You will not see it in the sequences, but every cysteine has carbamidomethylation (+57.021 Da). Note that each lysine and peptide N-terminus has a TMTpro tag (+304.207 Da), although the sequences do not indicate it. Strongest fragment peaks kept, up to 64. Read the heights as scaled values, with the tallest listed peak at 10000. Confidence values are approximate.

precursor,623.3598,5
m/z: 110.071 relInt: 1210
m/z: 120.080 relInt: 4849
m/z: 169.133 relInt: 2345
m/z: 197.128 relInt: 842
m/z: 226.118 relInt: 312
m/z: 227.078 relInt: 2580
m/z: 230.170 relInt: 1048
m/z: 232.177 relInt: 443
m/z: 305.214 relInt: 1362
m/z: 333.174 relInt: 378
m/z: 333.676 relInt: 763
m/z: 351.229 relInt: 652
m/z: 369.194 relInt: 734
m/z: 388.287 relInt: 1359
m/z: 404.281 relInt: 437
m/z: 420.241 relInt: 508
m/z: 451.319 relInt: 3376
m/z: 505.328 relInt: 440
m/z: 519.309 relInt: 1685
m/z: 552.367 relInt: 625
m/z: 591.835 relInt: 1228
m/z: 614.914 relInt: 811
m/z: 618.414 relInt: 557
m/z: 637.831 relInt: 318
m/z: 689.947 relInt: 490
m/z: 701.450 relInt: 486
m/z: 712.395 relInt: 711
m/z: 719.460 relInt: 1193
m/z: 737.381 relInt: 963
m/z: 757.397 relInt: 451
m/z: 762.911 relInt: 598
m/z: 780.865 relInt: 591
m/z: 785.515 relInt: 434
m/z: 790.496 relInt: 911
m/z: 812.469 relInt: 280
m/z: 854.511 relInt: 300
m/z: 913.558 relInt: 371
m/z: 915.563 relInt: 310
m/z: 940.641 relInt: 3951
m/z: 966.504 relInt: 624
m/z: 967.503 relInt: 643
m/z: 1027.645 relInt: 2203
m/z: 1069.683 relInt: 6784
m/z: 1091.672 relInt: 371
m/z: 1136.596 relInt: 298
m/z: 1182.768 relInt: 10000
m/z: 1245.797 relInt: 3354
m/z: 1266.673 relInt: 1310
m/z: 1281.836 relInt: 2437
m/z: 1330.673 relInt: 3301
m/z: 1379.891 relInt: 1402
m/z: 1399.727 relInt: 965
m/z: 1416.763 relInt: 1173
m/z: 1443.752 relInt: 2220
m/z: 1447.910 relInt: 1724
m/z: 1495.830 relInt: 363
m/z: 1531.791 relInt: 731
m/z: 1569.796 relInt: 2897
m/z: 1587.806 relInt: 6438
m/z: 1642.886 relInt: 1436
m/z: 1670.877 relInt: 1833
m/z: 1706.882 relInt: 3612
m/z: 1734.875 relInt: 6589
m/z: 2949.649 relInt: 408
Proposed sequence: DVM[Oxidation]ALSAQHGISGFPVLEGKK - 99%
Mods: oxidation on M3
Matched intensity: 67%
Bonds covered: 13 of 20
Stretches of unproven order: M3-A4, L5-Q8, H9-G10, S12-G13, G19-K20
Fragment assignments:
m/z: 110.071 relInt: 1210 assignment: imm. H
m/z: 120.080 relInt: 4849 assignment: imm. F
m/z: 169.133 relInt: 2345 assignment: internal PV-CO
m/z: 197.128 relInt: 842 assignment: internal PV
m/z: 226.118 relInt: 312 assignment: unknown
m/z: 227.078 relInt: 2580 assignment: unknown
m/z: 230.170 relInt: 1048 assignment: unknown
m/z: 232.177 relInt: 443 assignment: unknown
m/z: 305.214 relInt: 1362 assignment: intact tag
m/z: 333.174 relInt: 378 assignment: unknown
m/z: 333.676 relInt: 763 assignment: unknown
m/z: 351.229 relInt: 652 assignment: unknown
m/z: 369.194 relInt: 734 assignment: unknown
m/z: 388.287 relInt: 1359 assignment: unknown
m/z: 404.281 relInt: 437 assignment: unknown
m/z: 420.241 relInt: 508 assignment: b(1)
m/z: 451.319 relInt: 3376 assignment: y(1)
m/z: 505.328 relInt: 440 assignment: unknown
m/z: 519.309 relInt: 1685 assignment: b(2)
m/z: 552.367 relInt: 625 assignment: unknown
m/z: 591.835 relInt: 1228 assignment: unknown
m/z: 614.914 relInt: 811 assignment: unknown
m/z: 618.414 relInt: 557 assignment: unknown
m/z: 637.831 relInt: 318 assignment: unknown
m/z: 689.947 relInt: 490 assignment: y(7)(2+)
m/z: 701.450 relInt: 486 assignment: unknown
m/z: 712.395 relInt: 711 assignment: unknown
m/z: 719.460 relInt: 1193 assignment: unknown
m/z: 737.381 relInt: 963 assignment: b(4)
m/z: 757.397 relInt: 451 assignment: unknown
m/z: 762.911 relInt: 598 assignment: unknown
m/z: 780.865 relInt: 591 assignment: unknown
m/z: 785.515 relInt: 434 assignment: unknown
m/z: 790.496 relInt: 911 assignment: unknown
m/z: 812.469 relInt: 280 assignment: unknown
m/z: 854.511 relInt: 300 assignment: unknown
m/z: 913.558 relInt: 371 assignment: unknown
m/z: 915.563 relInt: 310 assignment: unknown
m/z: 940.641 relInt: 3951 assignment: y(3)
m/z: 966.504 relInt: 624 assignment: unknown
m/z: 967.503 relInt: 643 assignment: unknown
m/z: 1027.645 relInt: 2203 assignment: unknown
m/z: 1069.683 relInt: 6784 assignment: y(4)
m/z: 1091.672 relInt: 371 assignment: unknown
m/z: 1136.596 relInt: 298 assignment: b(8)
m/z: 1182.768 relInt: 10000 assignment: y(5)
m/z: 1245.797 relInt: 3354 assignment: unknown
m/z: 1266.673 relInt: 1310 assignment: b(10)-CH4SO
m/z: 1281.836 relInt: 2437 assignment: y(6)
m/z: 1330.673 relInt: 3301 assignment: b(10)
m/z: 1379.891 relInt: 1402 assignment: unknown
m/z: 1399.727 relInt: 965 assignment: unknown
m/z: 1416.763 relInt: 1173 assignment: unknown
m/z: 1443.752 relInt: 2220 assignment: b(11)
m/z: 1447.910 relInt: 1724 assignment: unknown
m/z: 1495.830 relInt: 363 assignment: unknown
m/z: 1531.791 relInt: 731 assignment: unknown
m/z: 1569.796 relInt: 2897 assignment: b(13)-H2O
m/z: 1587.806 relInt: 6438 assignment: b(13)
m/z: 1642.886 relInt: 1436 assignment: unknown
m/z: 1670.877 relInt: 1833 assignment: b(14)-CH4SO
m/z: 1706.882 relInt: 3612 assignment: a(14)
m/z: 1734.875 relInt: 6589 assignment: b(14)
m/z: 2949.649 relInt: 408 assignment: unknown

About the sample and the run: Digestion: trypsin. The data come from Orbitrap Exploris 480. The software merged each recognised isotope cluster into one peak at charge 1.